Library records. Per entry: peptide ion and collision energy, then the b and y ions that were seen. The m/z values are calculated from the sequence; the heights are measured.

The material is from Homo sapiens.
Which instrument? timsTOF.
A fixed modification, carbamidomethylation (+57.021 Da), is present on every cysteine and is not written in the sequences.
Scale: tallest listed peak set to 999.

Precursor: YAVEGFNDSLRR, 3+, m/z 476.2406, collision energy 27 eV
[
m=596.81 i=999 "y10 2+"
m=547.27 i=633 "y9 2+"
m=632.33 i=424 "y11 2+"
m=482.75 i=370 "y8 2+"
m=235.11 i=232 "b2"
m=380.71 i=226 "y6 2+"
m=454.24 i=181 "y7 2+"
m=266.17 i=121 "y4 2+"
m=646.36 i=121 "y5"
m=531.34 i=94 "y4"
m=907.47 i=91 "y7"
m=463.22 i=88 "b4"
m=964.50 i=60 "y8"
m=520.24 i=57 "b5"
]

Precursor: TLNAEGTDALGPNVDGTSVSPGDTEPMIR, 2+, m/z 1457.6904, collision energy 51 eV
[
m=802.36 i=999 "b8"
m=1102.52 i=937 "y10"
m=1043.50 i=864 "b11"
m=1015.49 i=656 "y9"
m=516.30 i=624 "y4"
m=645.34 i=603 "y5"
m=1201.59 i=603 "y11"
m=746.39 i=541 "y6"
m=1254.60 i=479 "b13"
m=873.39 i=468 "b9"
m=986.48 i=458 "b10"
m=1288.62 i=323 "y12"
]

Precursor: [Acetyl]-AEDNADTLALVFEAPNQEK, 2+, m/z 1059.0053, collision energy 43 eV
[
m=1061.53 i=999 "y9"
m=1056.48 i=952 "b10"
m=686.35 i=944 "y6"
m=962.46 i=859 "y8"
m=1245.65 i=773 "y11"
m=815.39 i=734 "y7"
m=358.12 i=718 "b3"
m=658.23 i=656 "b6"
m=472.17 i=523 "b4"
m=543.20 i=437 "b5"
m=943.40 i=437 "b9"
m=615.31 i=421 "y5"
m=1174.61 i=382 "y10"
m=759.28 i=375 "b7"
m=1302.62 i=336 "b12"
m=1155.55 i=320 "b11"
m=872.36 i=219 "b8"
]

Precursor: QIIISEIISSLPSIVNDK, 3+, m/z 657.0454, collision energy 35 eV
[
m=772.42 i=999 "y7"
m=530.29 i=581 "y10 2+"
m=797.48 i=567 "b7"
m=386.71 i=552 "y7 2+"
m=475.25 i=543 "y4"
m=376.18 i=538 "y3"
m=684.39 i=442 "b6"
m=443.26 i=380 "y8 2+"
m=675.37 i=370 "y6"
m=910.56 i=346 "b8"
m=355.23 i=279 "b3"
m=972.54 i=269 "y9"
m=885.50 i=245 "y8"
m=1059.57 i=235 "y10"
m=468.32 i=221 "b4"
m=643.37 i=221 "y12 2+"
m=588.34 i=202 "y5"
m=555.35 i=168 "b5"
m=1172.65 i=154 "y11"
]

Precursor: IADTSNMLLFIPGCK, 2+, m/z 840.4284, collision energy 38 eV
[
m=461.22 i=999 "y4"
m=834.45 i=331 "y7"
m=574.30 i=229 "y5"
m=721.37 i=202 "y6"
m=307.14 i=192 "y2"
m=733.32 i=180 "b7"
m=947.54 i=180 "y8"
m=488.24 i=174 "b5"
m=1219.64 i=172 "b11"
m=602.28 i=165 "b6"
m=846.40 i=159 "b8"
m=1078.58 i=159 "y9"
m=1106.56 i=149 "b10"
m=1192.62 i=143 "y10"
m=1495.73 i=114 "y13"
m=401.20 i=100 "b4"
m=959.49 i=76 "b9"
m=1279.65 i=55 "y11"
]

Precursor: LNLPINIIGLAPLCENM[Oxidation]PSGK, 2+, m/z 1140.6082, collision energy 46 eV
[
m=778.48 i=999 "b7"
m=1132.71 i=730 "b11"
m=1219.54 i=527 "y11"
m=891.57 i=487 "b8"
m=438.27 i=411 "b4"
m=1148.51 i=365 "y10"
m=551.36 i=350 "b5"
m=778.34 i=350 "y7"
m=535.25 i=335 "y5"
m=291.17 i=325 "y3"
m=948.59 i=314 "b9"
m=388.22 i=304 "y4"
m=665.40 i=294 "b6"
m=1389.65 i=254 "y13"
m=1332.63 i=243 "y12"
m=1502.73 i=233 "y14"
m=938.37 i=228 "y8"
m=1061.67 i=193 "b10"
m=649.30 i=167 "y6"
]

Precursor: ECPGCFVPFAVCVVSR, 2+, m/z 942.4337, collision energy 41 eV
[
m=262.15 i=999 "y2"
m=290.08 i=841 "b2"
m=1094.44 i=773 "b9"
m=1034.55 i=747 "y9"
m=850.32 i=657 "b7"
m=444.15 i=610 "b4"
m=460.29 i=583 "y4"
m=620.32 i=579 "y5"
m=1133.61 i=573 "y10"
m=387.13 i=473 "b3"
m=751.25 i=436 "b6"
m=937.49 i=436 "y8"
m=361.22 i=379 "y3"
m=719.39 i=373 "y6"
m=1594.79 i=300 "y14"
m=604.19 i=258 "b5"
m=1280.68 i=252 "y11"
m=790.42 i=205 "y7"
m=1440.71 i=205 "y12"
m=1497.73 i=205 "y13"
m=1264.55 i=142 "b11"
]